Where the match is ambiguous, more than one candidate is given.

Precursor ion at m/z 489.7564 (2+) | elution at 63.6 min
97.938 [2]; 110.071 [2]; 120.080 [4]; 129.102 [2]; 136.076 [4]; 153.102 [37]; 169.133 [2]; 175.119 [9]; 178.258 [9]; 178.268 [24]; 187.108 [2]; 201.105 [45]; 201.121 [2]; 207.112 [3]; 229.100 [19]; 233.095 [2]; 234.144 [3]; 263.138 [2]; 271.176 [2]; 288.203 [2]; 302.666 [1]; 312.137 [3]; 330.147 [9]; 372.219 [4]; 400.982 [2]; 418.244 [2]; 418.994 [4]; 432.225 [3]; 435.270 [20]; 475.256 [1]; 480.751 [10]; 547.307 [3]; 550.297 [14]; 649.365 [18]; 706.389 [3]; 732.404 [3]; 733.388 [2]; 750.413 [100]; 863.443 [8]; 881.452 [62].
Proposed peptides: {"PMTVDFIR": 0.99}
Formula: C44H71N11O12S
Calculated monoisotopic mass: 977.5004 Da
Intensity explained: 76%
Bond coverage: 7 of 7
From protein: Hypoxanthine phosphoribosyltransferase (HPRT1, A0A2I3N777)
Neutral mass: 977.498 Da
Cleavage: one end was not made by the enzyme
Stretches of unproven order: none
Annotated peaks:
120.080 immonium F
175.119 y1
201.105 a2
201.121 internal-TV
229.100 b2
233.095 internal-MT
271.176 y2-NH3
288.203 y2
312.137 b3-H2O
330.147 b3
418.244 y3-NH3
432.225 y7-H2O²⁺
435.270 y3
475.256 internal-VDFI
480.751 p-H2O²⁺
550.297 y4
649.365 y5
732.404 y6-H2O
733.388 y6-NH3
750.413 y6
863.443 y7-H2O
881.452 y7

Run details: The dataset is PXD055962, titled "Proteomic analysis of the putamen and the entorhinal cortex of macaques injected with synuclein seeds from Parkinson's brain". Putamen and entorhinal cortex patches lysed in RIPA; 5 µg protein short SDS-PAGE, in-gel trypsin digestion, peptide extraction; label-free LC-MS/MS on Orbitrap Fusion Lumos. Conditions of this sample: organism: Papio (baboon). Digestion of the proteins employed trypsin. Acquired on Orbitrap Fusion Lumos with HCD.